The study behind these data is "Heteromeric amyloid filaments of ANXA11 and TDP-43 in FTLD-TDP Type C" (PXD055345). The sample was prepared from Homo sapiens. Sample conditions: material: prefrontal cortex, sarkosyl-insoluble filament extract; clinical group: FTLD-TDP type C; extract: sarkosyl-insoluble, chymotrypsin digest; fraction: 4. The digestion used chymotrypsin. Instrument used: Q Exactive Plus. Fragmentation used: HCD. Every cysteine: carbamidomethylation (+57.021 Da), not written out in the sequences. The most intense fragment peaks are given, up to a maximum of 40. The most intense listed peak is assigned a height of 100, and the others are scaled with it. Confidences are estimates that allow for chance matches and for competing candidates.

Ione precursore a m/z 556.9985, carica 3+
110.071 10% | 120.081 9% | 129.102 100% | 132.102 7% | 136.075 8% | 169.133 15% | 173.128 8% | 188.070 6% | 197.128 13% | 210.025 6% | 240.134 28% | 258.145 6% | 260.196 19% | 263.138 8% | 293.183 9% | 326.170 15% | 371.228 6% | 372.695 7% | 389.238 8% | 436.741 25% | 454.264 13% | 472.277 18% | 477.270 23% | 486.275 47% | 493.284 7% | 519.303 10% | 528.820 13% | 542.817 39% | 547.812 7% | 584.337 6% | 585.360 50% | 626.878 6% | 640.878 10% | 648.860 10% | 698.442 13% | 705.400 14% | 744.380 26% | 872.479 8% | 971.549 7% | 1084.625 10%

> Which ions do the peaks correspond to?
132.102 y1 +L | 260.196 y2 +K | 389.238 y3 +E | 585.360 y5 +PV | 293.183 y5(2+) | 698.442 y6 +I | 744.380 b6 | 372.695 b6(2+) | 872.479 b7 +K | 436.741 b7(2+) | 971.549 b8 +V | 486.275 b8(2+) | 1084.625 b9 +I | 542.817 b9(2+) | 640.878 b11(2+) +PV | 705.400 b12(2+) +E | 371.228 y3-H2O | 477.270 b8-H2O(2+) | 169.133 int(PV-CO) | 197.128 int(PV) | 240.134 int(EK-H2O) | 258.145 int(EK) | 326.170 int(PVE) | 454.264 int(PVEK)

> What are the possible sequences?
KRMNVDKVIPVEKL (0.99)

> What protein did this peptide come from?
Microtubule-associated protein RP/EB family member 2 (MAPRE2, Q15555), residues 126 to 139.